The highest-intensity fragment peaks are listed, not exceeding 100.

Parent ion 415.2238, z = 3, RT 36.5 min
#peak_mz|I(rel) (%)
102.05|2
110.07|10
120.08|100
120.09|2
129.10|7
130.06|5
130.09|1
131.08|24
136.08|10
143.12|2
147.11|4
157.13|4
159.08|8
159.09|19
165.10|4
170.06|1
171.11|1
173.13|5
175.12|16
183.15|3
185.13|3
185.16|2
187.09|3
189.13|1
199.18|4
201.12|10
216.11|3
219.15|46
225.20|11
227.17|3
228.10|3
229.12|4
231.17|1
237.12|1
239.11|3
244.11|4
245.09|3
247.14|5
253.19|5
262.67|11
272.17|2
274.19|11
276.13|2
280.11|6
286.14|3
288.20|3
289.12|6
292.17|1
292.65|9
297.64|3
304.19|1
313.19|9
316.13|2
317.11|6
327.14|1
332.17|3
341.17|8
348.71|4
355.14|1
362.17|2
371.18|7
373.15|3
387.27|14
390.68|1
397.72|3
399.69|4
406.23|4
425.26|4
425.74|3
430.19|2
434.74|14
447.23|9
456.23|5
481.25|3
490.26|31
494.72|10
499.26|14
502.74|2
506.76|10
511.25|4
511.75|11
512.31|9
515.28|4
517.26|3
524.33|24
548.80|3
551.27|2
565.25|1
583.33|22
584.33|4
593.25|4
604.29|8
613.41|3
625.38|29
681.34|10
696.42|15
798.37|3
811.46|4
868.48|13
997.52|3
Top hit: FVEGWTHLVR (prob. 99%)
Formula: C59H86N16O14 | Precursor mass error: -1.1 ppm | Matched intensity: 55% | Cleavages seen: 9 of 9 | Neutral mass: 1242.650 Da | Cleavage: one end was not made by the enzyme
Fragment assignments:
120.08,imm F
219.15,a2
490.26,y8-H2O(2+)
625.38,y5
524.33,y4
159.09,imm W
175.12,y1
499.26,y8(2+)
387.27,y3
434.74,y7(2+)
868.48,y7
262.67,y4(2+)
274.19,y2
110.07,imm H
201.12,int. VE-CO
313.19,y5(2+)
247.14,b2
229.12,int. VE
406.23,y6(2+)
244.11,int. GW
811.46,y6
548.80,y9(2+)
397.72,y6-NH3(2+)
997.52,y8
216.11,int. GW-CO
425.74,y7-H2O(2+)
373.15,int. EGW
286.14,int. VEG
239.11,int. TH
102.05,imm E
355.14,int. EGW-H2O
304.19,y5-H2O(2+)

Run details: The sample: run type: standard; material: synthetic tryptic peptide pool. How were the spectra acquired? On Orbitrap Fusion ETD, using HCD. The peptides are synthetic standards.